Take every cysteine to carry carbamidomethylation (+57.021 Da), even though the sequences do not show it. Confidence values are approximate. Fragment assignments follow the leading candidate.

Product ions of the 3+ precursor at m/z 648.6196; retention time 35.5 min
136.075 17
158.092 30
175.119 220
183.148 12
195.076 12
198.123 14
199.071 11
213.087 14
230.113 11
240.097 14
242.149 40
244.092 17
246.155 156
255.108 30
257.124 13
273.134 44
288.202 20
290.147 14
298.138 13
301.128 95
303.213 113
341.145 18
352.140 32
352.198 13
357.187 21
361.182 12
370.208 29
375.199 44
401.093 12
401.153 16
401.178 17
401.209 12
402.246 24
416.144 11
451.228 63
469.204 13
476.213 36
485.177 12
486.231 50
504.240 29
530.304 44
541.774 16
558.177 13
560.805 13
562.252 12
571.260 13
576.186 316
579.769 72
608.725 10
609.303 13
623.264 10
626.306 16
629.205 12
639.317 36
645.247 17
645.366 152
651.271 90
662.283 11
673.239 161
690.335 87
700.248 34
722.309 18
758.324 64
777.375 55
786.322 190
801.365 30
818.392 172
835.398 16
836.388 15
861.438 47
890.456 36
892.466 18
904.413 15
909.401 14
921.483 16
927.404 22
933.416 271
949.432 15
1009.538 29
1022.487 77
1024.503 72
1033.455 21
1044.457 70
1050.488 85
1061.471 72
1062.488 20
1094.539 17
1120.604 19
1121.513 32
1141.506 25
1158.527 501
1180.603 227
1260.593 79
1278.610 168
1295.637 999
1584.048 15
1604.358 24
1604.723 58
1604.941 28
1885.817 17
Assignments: [(1158.527, "y9+"), (576.186, "b4+"), (933.416, "y7+"), (175.119, "y1+"), (786.322, "b6+"), (818.392, "y6+"), (673.239, "b5+"), (301.128, "b2+"), (690.335, "y5+"), (579.769, "y9++"), (1061.471, "y8+"), (1044.457, "y8-NH3+"), (758.324, "a6+"), (273.134, "a2+"), (530.304, "y4+"), (801.365, "y6-NH3+"), (158.092, "y1-NH3+"), (1141.506, "y9-NH3+"), (402.246, "y3+"), (288.202, "y2+"), (341.145, "PQD internal"), (136.075, "imm Y"), (244.092, "QD internal"), (645.247, "a5+"), (213.087, "DP internal"), (558.177, "b4-H2O+"), (469.204, "PQDQ internal"), (571.260, "y9-NH3++")]
Shortlist:
- HYCDPIPQDQCQNIR, probability 0.99
Calculated monoisotopic mass: 1942.8414 Da; Mass error: -2.3 ppm; Cleavages seen: 12 of 14; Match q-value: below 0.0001; Precursor neutral mass: 1942.837 Da

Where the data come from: The material is from Schistosoma mansoni. Conditions of this sample: material: esophageal fragment of adult worm; time: adult, 45 days after mouse infection. Digested with trypsin. These spectra were measured on Q Exactive HF.